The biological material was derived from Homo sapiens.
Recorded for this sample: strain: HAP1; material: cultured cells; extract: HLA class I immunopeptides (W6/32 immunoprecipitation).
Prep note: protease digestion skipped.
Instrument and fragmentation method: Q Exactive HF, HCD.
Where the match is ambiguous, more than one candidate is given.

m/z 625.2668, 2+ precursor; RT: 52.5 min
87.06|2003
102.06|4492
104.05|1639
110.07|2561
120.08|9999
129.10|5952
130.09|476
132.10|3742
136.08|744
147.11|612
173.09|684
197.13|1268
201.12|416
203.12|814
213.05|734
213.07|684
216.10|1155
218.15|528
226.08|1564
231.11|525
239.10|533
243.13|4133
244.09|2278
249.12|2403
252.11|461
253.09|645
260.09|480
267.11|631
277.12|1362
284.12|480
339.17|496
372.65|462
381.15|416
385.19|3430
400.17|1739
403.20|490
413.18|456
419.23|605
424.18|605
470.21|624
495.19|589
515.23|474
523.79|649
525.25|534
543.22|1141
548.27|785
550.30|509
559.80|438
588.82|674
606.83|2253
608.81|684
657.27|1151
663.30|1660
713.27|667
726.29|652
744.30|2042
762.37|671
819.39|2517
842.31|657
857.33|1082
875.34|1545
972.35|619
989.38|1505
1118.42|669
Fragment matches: y1 = 132.10, b2 = 277.12, b4 = 543.22, b5 = 657.27, b6 = 744.30, b6²⁺ = 372.65, b7 = 875.34, b8 = 989.38, b8²⁺ = 495.19, b9 = 1118.42, y2-H2O = 243.13, b6-H2O = 726.29, b7-H2O = 857.33, b8-NH3 = 972.35, a2 = 249.12, a4 = 515.23, int NE-CO = 216.10, int NE-H2O = 226.08, int NE = 244.09, int HN = 252.11, int EH = 267.11, int EHN = 381.15, immonium N = 87.06, immonium E = 102.06, immonium M = 104.05, immonium H = 110.07, immonium F = 120.08
Peptide call: FEEHNSMNEL [0.99]
Monoisotopic mass: 1248.5081 Da
Precursor mass error: +8.8 ppm
Share of listed intensity explained: 58%
Cleavages seen: 7 of 9
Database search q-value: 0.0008
Protein: Nucleolar and spindle-associated protein 1 (NUSAP1, Q9BXS6)
Location: 210-219
Neutral mass: 1248.519 Da